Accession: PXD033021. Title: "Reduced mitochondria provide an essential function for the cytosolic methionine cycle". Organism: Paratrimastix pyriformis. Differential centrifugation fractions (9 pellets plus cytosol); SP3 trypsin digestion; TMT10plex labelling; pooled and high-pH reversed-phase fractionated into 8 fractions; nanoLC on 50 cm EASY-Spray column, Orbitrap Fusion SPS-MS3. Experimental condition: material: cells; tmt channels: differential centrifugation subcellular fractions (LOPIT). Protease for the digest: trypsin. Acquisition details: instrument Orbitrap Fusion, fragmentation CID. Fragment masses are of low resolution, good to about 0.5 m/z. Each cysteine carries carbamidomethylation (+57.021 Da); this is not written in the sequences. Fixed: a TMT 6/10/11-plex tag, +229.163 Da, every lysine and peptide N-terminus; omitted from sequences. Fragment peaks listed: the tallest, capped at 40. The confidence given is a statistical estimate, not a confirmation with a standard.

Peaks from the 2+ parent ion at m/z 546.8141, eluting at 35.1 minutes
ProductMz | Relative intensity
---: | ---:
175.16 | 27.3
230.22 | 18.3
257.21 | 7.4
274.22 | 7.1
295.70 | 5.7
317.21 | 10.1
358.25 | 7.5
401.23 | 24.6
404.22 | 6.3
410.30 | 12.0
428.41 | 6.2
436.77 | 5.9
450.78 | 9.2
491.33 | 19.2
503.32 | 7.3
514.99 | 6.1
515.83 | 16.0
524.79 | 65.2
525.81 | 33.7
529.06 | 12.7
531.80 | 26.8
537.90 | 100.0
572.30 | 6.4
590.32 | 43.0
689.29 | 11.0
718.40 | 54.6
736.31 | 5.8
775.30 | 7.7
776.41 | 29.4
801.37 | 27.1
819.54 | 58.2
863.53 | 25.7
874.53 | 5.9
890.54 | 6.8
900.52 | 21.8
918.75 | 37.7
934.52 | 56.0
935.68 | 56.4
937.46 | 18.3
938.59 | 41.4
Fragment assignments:
175.16,y1
257.21,y2-NH3
274.22,y2
317.21,b1
358.25,y3-NH3
404.22,b2
491.33,b3
503.32,y4
537.90,p-H2O++
572.30,b4-H2O
590.32,b4
689.29,y6
718.40,b5
776.41,y7
801.37,b6-H2O
819.54,b6
890.54,a7
900.52,b7-H2O
Sequences that fit: {"SSSVQTVR": 0.99}
Mods: only the fixed ones
Calculated mass: 1091.6138 Da
Mass error: -0.1 ppm
Share of listed intensity explained: 48%
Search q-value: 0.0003
Protein match: WS beta-transducin repeats protein (PAPYR_721, A0ABQ8UZB0)
Organism: Paratrimastix pyriformis
Stretches of unproven order: none